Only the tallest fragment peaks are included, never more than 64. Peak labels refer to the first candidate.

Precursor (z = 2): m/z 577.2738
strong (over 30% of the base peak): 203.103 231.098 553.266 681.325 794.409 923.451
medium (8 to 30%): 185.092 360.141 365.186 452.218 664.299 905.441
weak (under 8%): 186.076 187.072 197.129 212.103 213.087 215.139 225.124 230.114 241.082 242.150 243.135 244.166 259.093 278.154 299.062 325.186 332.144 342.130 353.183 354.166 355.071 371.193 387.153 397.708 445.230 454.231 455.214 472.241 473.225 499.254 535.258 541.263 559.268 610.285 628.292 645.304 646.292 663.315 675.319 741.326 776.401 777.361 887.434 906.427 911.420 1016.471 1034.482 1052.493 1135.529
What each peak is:
* 203.103 = a2
* 212.103 = int QT-18
* 213.087 = b2-18
* 215.139 = int EL-28
* 225.124 = int EL-18
* 230.114 = int QT
* 231.098 = b2
* 241.082 = int EE-18
* 242.150 = int LQ
* 243.135 = int EL
* 259.093 = int EE
* 278.154 = y2
* 332.144 = a3
* 342.130 = b3-18
* 353.183 = int ELQ-18
* 360.141 = b3
* 365.186 = y3
* 371.193 = int ELQ
* 397.708 = y7^2+
* 445.230 = a4
* 452.218 = y4
* 455.214 = b4-18
* 472.241 = int ELQT
* 473.225 = b4
* 535.258 = y5-18
* 553.266 = y5
* 663.315 = y6-18
* 664.299 = y6-17
* 681.325 = y6
* 776.401 = y7-18
* 794.409 = y7
* 905.441 = y8-18
* 906.427 = y8-17
* 923.451 = y8
* 1034.482 = y9-18
* 1052.493 = y9
Best hit: TEELQTSSMK
Certainty: 99%
Mods: none | Chemical formula: C46H80N12O20S | Precursor mass error: -0.2 ppm | Bonds covered: 8 of 9 | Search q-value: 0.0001 | Protein match: Import motor subunit, mitochondrial (SSC1, P0CS90) | Organism: Saccharomyces cerevisiae | Observed mass: 1152.533 Da | Residues the ladder does not order: M9-K10

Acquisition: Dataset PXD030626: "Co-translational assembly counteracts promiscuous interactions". The specimen is from Saccharomyces cerevisiae. Protein digestion was performed with trypsin. Data were collected on Orbitrap Fusion Lumos. Processing: isotope clusters collapsed and converted to charge 1; other peaks left as measured.